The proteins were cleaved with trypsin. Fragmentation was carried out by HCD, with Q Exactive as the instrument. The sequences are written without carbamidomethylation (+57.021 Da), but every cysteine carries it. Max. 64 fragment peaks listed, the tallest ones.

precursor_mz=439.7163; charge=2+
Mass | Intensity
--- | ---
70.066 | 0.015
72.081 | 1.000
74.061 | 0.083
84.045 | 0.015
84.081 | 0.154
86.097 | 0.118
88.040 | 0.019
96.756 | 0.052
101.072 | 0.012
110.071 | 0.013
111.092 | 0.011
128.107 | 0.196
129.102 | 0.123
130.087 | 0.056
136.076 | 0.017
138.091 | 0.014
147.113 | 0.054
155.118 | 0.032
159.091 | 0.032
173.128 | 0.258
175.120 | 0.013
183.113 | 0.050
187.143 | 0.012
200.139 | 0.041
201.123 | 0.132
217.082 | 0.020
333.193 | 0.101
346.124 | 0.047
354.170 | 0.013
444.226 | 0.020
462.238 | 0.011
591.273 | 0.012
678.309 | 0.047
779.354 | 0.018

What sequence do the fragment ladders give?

Converting the precursor at m/z 439.7163 (2+) to neutral mass gives 877.418 Da.

y series (read from the C-terminus; start 19.018, water plus a proton):
y1 147.113: +128.095 = K
y2 333.193: +186.080 = W
y3 462.238: +129.045 = E
y4 591.273: +129.035 = E
y5 678.309: +87.036 = S
y6 779.354: +101.045 = T
From the final y ion to the full peptide (MH+): 99.07 = V

Peptide matched to the spectrum: VTSEEWK, computed mass 877.418 Da.

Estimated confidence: high, 99%
Annotated peaks: imm V (72.081); a2 (173.128); imm K-NH3 (84.081); b2 (201.123); y1-H2O (129.102); y2 (333.193); imm T (74.061); y1-NH3 (130.087); y1 (147.113); b2-H2O (183.113); y5 (678.309); internal-SEE (346.124); imm W (159.091); internal-SE (217.082); y3-H2O (444.226); y6 (779.354); imm E-H2O (84.045); y4 (591.273); y3 (462.238)